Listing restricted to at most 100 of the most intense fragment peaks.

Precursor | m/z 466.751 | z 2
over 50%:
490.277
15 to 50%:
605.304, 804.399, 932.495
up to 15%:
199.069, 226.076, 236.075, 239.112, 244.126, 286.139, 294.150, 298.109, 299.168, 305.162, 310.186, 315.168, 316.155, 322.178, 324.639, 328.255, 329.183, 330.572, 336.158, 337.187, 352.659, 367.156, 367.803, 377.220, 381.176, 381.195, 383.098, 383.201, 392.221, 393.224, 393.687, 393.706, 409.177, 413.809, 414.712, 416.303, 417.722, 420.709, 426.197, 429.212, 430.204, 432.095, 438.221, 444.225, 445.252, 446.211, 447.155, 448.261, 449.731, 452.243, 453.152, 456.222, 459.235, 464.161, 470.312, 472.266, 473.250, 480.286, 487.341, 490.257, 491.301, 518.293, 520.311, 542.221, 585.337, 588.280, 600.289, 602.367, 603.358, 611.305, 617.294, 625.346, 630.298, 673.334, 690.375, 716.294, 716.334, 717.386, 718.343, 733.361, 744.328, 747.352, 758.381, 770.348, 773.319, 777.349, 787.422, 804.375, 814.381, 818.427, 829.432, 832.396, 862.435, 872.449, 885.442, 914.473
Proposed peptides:
#1 KAQDPAFR, probability 0.99
Modified residues: none; Theoretical neutral mass: 931.4876 Da; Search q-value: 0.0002; Protein match: FkbM methyltransferase family protein (CCNA_01165, A0A0H3C7G3); Position in protein: 240-247; Protein's organism: Caulobacter vibrioides
Identified fragments: 294.150 -> y5-18(2+), 305.162 -> y2-17, 310.186 -> b3-18, 393.224 -> y3, 426.197 -> b4-17, 472.266 -> y4-18, 473.250 -> y4-17, 490.277 -> y4, 588.280 -> y5-17, 605.304 -> y5, 716.334 -> y6-17, 733.361 -> y6, 758.381 -> b7, 804.399 -> y7, 932.495 -> p

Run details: The sample was taken from Caulobacter vibrioides NA1000. Experimental condition: strain: NA1000; material: whole cells. Proteins were digested with trypsin. Mass spectrometer used: timsTOF Pro.